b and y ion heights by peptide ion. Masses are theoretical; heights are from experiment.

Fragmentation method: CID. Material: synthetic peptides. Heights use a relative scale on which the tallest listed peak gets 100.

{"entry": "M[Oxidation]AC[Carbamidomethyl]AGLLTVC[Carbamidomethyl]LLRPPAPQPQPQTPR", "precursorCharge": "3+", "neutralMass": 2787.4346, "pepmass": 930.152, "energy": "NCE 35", "peaks": [[1475.7532, 33, "b13"], [1319.6520, 17, "b12"], [1313.6960, 50, "y12"], [1307.6687, 8, "b24++"], [1285.6884, 33, "y23++"], [1259.1423, 25, "b23++"], [1216.6433, 17, "y11"], [1206.5680, 17, "b11"], [1205.6730, 50, "y22++"], [1170.1544, 75, "y21++"], [1144.5892, 8, "b21++"], [1141.6437, 42, "y20++"], [1119.5906, 8, "y10"], [1096.0629, 8, "b20++"], [1093.4839, 8, "b10"], [1085.1017, 92, "y19++"], [1048.5535, 25, "y9"], [1032.0336, 17, "b19++"], [1028.5597, 83, "y18++"], [978.0358, 50, "y17++"], [951.5007, 8, "y8"], [919.4779, 25, "b17++"], [870.9515, 17, "b16++"], [848.4863, 25, "y15++"], [835.4330, 17, "b15++"], [834.3848, 25, "b8"], [823.4421, 25, "y7"], [791.9443, 33, "y14++"], [738.3802, 33, "b13++"], [735.4022, 100, "y13++"], [733.3372, 17, "b7"], [726.3893, 8, "y6"], [657.3517, 75, "y12++"], [620.2531, 17, "b6"], [598.3307, 8, "y5"]]}

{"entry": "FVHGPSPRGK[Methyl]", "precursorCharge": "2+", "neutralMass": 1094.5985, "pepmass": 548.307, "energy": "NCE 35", "peaks": [[849.4689, 7, "y8"], [712.4100, 46, "y7"], [655.3886, 34, "y6"], [625.3093, 1, "b6"], [474.7723, 6, "y9++"], [471.3038, 2, "y4"], [441.2245, 12, "b4"], [425.2381, 100, "y8++"], [384.2030, 23, "b3"], [361.6847, 8, "b7++"], [356.7086, 4, "y7++"]]}

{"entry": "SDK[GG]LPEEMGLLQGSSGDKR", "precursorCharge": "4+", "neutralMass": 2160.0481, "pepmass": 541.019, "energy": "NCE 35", "peaks": [[929.9280, 3, "b17++"], [913.4261, 11, "b7"], [802.3909, 18, "y15++"], [800.3878, 3, "b14++"], [784.3835, 9, "b6"], [753.8645, 14, "y14++"], [728.3610, 4, "b12++"], [706.3478, 4, "y7"], [692.0126, 5, "y18+++"], [689.3432, 43, "y13++"], [664.3317, 7, "b11++"], [662.9861, 4, "b18+++"], [655.3409, 5, "b5"], [653.6703, 77, "y17+++"], [649.3264, 2, "y6"], [624.8219, 69, "y12++"], [607.7897, 5, "b10++"], [572.9577, 23, "y16+++"], [562.2944, 2, "y5"], [559.3016, 100, "y11++"], [558.2882, 44, "b4"], [551.2477, 4, "b9++"], [535.2630, 5, "y15+++"], [530.7909, 19, "y10++"], [522.7369, 32, "b8++"], [502.9121, 5, "y14+++"], [475.2623, 5, "y4"], [474.2489, 51, "y9++"], [459.8979, 5, "y13+++"], [457.2167, 19, "b7++"], [445.2041, 9, "b3"], [418.2408, 6, "y3"], [417.7068, 20, "y8++"], [416.8837, 19, "y12+++"], [392.6954, 10, "b6++"], [373.2035, 3, "y11+++"], [354.1964, 5, "y10+++"], [353.6776, 7, "y7++"], [328.1741, 4, "b5++"], [325.1668, 1, "y6++"], [316.5017, 2, "y9+++"], [303.2139, 13, "y2"], [281.6508, 1, "y5++"], [279.6477, 1, "b4++"], [203.0663, 4, "b2"], [175.1190, 2, "y1"]]}

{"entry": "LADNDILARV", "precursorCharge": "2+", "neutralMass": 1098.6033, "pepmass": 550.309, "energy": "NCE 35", "peaks": [[986.5266, 6, "y9"], [982.5316, 9, "b9"], [915.4894, 51, "y8"], [826.4305, 9, "b8"], [800.4625, 13, "y7"], [755.3934, 12, "b7"], [686.4196, 15, "y6"], [642.3093, 17, "b6"], [571.3926, 28, "y5"], [529.2253, 32, "b5"], [493.7669, 15, "y9++"], [491.7694, 100, "b9++"], [458.3085, 71, "y4"], [414.1983, 6, "b4"], [345.2245, 36, "y3"], [343.7134, 6, "y6++"], [300.1554, 5, "b3"], [274.1874, 19, "y2"], [185.1284, 9, "b2"]]}

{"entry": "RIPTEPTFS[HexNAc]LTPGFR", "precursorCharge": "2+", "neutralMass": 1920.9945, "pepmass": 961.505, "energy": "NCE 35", "peaks": [[1765.9006, 13, "y14"], [1747.8901, 10, "b14"], [1652.8167, 34, "y13"], [1600.8217, 1, "b13"], [1555.7639, 2, "y12"], [1454.7162, 4, "y11"], [1446.7474, 14, "b11"], [1345.6998, 4, "b10"], [1325.6736, 100, "y10"], [1232.6157, 2, "b9"], [1228.6208, 2, "y9"], [1127.5731, 5, "y8"], [980.5048, 3, "y7"], [942.5043, 5, "b8"], [795.4359, 2, "b7"], [778.3856, 2, "y12++"], [690.3933, 5, "y6"], [673.3535, 1, "b10++"], [597.3355, 62, "b5"], [577.3093, 5, "y5"], [476.2616, 20, "y4"], [468.2929, 5, "b4"], [270.1924, 1, "b2"]]}

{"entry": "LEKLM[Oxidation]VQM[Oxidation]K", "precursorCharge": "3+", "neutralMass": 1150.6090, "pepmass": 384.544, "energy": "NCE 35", "peaks": [[781.3947, 3, "y6"], [631.3484, 2, "b5"], [519.7698, 100, "y8++"], [503.2590, 1, "b8++"], [455.2484, 73, "y7++"], [422.2068, 2, "y3"], [365.7120, 8, "b6++"], [316.1778, 2, "b5++"], [294.1482, 2, "y2"], [243.1339, 11, "b2"]]}

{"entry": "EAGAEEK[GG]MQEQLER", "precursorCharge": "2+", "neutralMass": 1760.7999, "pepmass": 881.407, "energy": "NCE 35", "peaks": [[1587.6956, 14, "b13"], [1458.6530, 8, "b12"], [1433.6689, 14, "y10"], [1345.5688, 8, "b11"], [1304.6263, 43, "y9"], [1217.5103, 16, "b10"], [1175.5837, 50, "y8"], [1088.4677, 15, "b9"], [960.4091, 18, "b8"], [933.4459, 100, "y7"], [829.3687, 32, "b7"], [816.8859, 34, "y13++"], [802.4053, 76, "y6"], [794.3514, 8, "b13++"], [781.3674, 79, "y12++"], [752.8566, 7, "y11++"], [729.8301, 7, "b12++"], [717.3381, 20, "y10++"], [674.3468, 64, "y5"], [673.2881, 1, "b11++"], [652.8168, 8, "y9++"], [588.2955, 10, "y8++"], [587.2308, 8, "b6"], [545.3042, 52, "y4"], [544.7375, 7, "b9++"], [458.1881, 5, "b5"], [417.2456, 44, "y3"], [329.1456, 4, "b4"], [304.1616, 16, "y2"], [258.1085, 3, "b3"]]}

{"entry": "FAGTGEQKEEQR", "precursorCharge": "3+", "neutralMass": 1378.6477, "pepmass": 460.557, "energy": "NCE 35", "peaks": [[616.7969, 100, "y11++"], [581.2784, 81, "y10++"], [563.2460, 4, "b6"], [561.2627, 4, "y4"], [552.7676, 5, "y9++"], [539.2460, 4, "b10++"], [502.2438, 9, "y8++"], [409.2118, 7, "y6++"], [377.1819, 2, "b4"], [303.1775, 9, "y2"], [276.1343, 2, "b3"], [219.1128, 39, "b2"]]}

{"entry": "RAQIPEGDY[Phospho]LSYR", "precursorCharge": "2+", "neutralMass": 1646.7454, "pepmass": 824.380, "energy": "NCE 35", "peaks": [[1491.6516, 5, "y12"], [1473.6410, 7, "b12"], [1310.5776, 3, "b11"], [1292.5559, 22, "y10"], [1223.5457, 10, "b10"], [1179.4718, 100, "y9"], [1110.4615, 4, "b9"], [1082.4191, 5, "y8"], [953.3765, 49, "y7"], [896.3550, 3, "y6"], [867.4319, 73, "b8"], [781.3280, 69, "y5"], [752.4050, 5, "b7"], [746.3294, 1, "y12++"], [737.3242, 2, "b12++"], [710.8109, 2, "y11++"], [695.3835, 44, "b6"], [646.7816, 1, "y10++"], [612.2764, 3, "b10++"], [590.2396, 2, "y9++"], [566.3409, 3, "b5"], [538.2984, 3, "y4"], [469.2881, 49, "b4"], [425.2143, 5, "y3"], [356.2041, 15, "b3"], [338.1823, 6, "y2"]]}

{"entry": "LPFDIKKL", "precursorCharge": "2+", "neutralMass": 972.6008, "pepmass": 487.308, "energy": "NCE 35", "peaks": [[860.5240, 7, "y7"], [842.5134, 6, "b7"], [763.4713, 18, "y6"], [714.4185, 10, "b6"], [616.4028, 5, "y5"], [586.3235, 3, "b5"], [501.3759, 6, "y4"], [473.2395, 10, "b4"], [430.7657, 100, "y7++"], [421.7604, 34, "b7++"], [388.2918, 3, "y3"], [382.2393, 15, "y6++"], [358.2125, 2, "b3"], [260.1969, 8, "y2"], [211.1441, 5, "b2"]]}

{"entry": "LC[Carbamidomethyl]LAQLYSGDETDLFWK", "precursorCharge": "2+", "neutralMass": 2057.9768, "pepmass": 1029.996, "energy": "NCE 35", "peaks": [[1912.8785, 5, "b16"], [1785.8694, 3, "y15"], [1726.7993, 14, "b15"], [1672.7853, 11, "y14"], [1601.7482, 16, "y13"], [1579.7308, 13, "b14"], [1473.6897, 40, "y12"], [1466.6467, 11, "b13"], [1360.6056, 100, "y11"], [1351.6199, 3, "b12"], [1250.5721, 8, "b11"], [1197.5422, 91, "y10"], [1121.5295, 4, "b10"], [1110.5103, 46, "y9"], [1053.4888, 15, "y8"], [1006.5026, 9, "b9"], [973.4537, 3, "y16++"], [949.4811, 17, "b8"], [938.4618, 13, "y7"], [893.4384, 8, "y15++"], [862.4492, 28, "b7"], [809.4192, 11, "y6"], [708.3715, 10, "y5"], [699.3858, 24, "b6"], [593.3446, 11, "y4"], [586.3018, 12, "b5"], [527.2480, 2, "y8++"], [480.2605, 17, "y3"], [458.2432, 6, "b4"], [387.2061, 8, "b3"], [333.1921, 9, "y2"]]}

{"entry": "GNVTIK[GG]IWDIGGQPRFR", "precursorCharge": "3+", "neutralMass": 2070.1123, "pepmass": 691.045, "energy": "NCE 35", "peaks": [[1254.6841, 1, "b10"], [1141.6000, 5, "b9"], [1026.5731, 3, "b8"], [950.5312, 12, "y15++"], [949.0076, 1, "b16++"], [930.5268, 8, "y8"], [900.9970, 70, "y14++"], [850.4732, 58, "y13++"], [840.4938, 9, "b7"], [817.4427, 3, "y7"], [793.9312, 100, "y12++"], [748.8964, 2, "b13++"], [727.4097, 5, "b6"], [703.3998, 1, "y5"], [684.8671, 1, "b12++"], [672.8622, 64, "y11++"], [656.3564, 3, "b11++"], [627.8457, 16, "b10++"], [616.3202, 46, "y10++"], [575.3412, 3, "y4"], [571.3036, 1, "b9++"], [523.2805, 12, "y9++"], [513.7902, 2, "b8++"], [485.2718, 4, "b5"], [478.2885, 1, "y3"], [465.7670, 45, "y8++"], [409.2250, 8, "y7++"], [380.7143, 2, "y6++"], [372.1878, 5, "b4"], [288.1743, 1, "y4++"], [271.1401, 4, "b3"]]}

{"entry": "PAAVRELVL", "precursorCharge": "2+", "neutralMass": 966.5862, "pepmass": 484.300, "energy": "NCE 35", "peaks": [[870.5407, 5, "y8"], [836.4988, 17, "b8"], [799.5036, 22, "y7"], [737.4304, 28, "b7"], [728.4665, 5, "y6"], [629.3981, 5, "y5"], [624.3464, 2, "b6"], [495.3038, 3, "b5"], [418.7531, 100, "b8++"], [369.2189, 42, "b7++"], [339.2027, 2, "b4"], [312.6768, 2, "b6++"], [248.1555, 2, "b5++"], [240.1343, 5, "b3"], [231.1703, 7, "y2"], [169.0972, 7, "b2"]]}